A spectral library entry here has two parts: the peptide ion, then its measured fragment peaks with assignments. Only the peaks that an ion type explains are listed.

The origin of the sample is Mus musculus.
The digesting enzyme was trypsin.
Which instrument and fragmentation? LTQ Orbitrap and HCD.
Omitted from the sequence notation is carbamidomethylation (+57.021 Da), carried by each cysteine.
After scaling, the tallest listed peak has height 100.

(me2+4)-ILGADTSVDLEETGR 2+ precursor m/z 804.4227
• 118.153,100 a1
• 158.092,3 y1-NH3
• 175.119,9 y1
• 215.113,1 y2-NH3
• 232.140,4 y2
• 243.133,2 internal LE
• 259.092,1 internal EE
• 302.135,1 internal SVD
• 316.163,3 y3-NH3
• 333.188,13 y3
• 345.140,2 internal GADT
• 357.178,1 internal LGAD
• 358.163,1 internal DLE
• 372.176,1 internal LEE
• 403.184,2 internal DTSV
• 462.231,11 y4
• 487.205,1 internal DLEE
• 591.271,4 y5
• 687.335,2 y6-NH3
• 704.358,45 y6
• 802.357,3 y7-NH3
• 819.383,4 y7
• 918.448,2 y8
• 1005.482,4 y9
• 1106.534,22 y10
• 1349.620,10 y13
• 1444.687,5 y14-H2O
• 1462.705,56 y14
Certainty: fairly high